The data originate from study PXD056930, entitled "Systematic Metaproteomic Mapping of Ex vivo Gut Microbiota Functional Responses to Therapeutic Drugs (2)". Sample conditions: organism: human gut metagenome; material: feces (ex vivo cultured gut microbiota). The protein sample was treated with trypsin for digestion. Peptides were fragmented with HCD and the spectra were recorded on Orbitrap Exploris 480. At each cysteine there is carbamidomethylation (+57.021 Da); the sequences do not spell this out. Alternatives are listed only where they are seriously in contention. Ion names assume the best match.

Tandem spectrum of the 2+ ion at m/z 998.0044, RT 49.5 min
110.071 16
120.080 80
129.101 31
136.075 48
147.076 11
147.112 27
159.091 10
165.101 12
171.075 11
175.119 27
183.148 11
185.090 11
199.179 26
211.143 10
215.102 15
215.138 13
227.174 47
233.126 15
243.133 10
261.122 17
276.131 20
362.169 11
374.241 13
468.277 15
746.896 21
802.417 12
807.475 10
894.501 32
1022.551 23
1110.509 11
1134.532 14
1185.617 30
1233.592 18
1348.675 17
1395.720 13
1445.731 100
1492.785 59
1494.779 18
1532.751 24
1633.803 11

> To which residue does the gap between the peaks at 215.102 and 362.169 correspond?
With a residue mass of 147.068, phenylalanine (F) matches the gap of 147.067.

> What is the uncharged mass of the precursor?
1993.994 Da, i.e. (m/z − 1.00728) × 2.

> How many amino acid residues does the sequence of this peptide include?
A total of 17 residues.

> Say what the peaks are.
[(120.080, "immonium F"), (136.075, "immonium Y"), (175.119, "y1"), (185.090, "internal-SP"), (215.102, "b2"), (233.126, "internal-PY-CO"), (261.122, "internal-PY"), (362.169, "b3"), (807.475, "y7"), (894.501, "y8"), (1022.551, "y9"), (1185.617, "y10"), (1348.675, "y11"), (1445.731, "y12"), (1532.751, "y13"), (1633.803, "y14")]

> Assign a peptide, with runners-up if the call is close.
VDFTSPYYQSGLSYLVR
Probability correct: 90%

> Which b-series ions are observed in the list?
b2 and b3.

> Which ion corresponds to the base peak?
Peak m/z 1445.731 -> y12: the last 12 residues (PYYQSGLSYLVR), charge 1+.

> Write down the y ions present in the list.
y1, y7, y8, y9, y10, y11, y12, y13 and y14.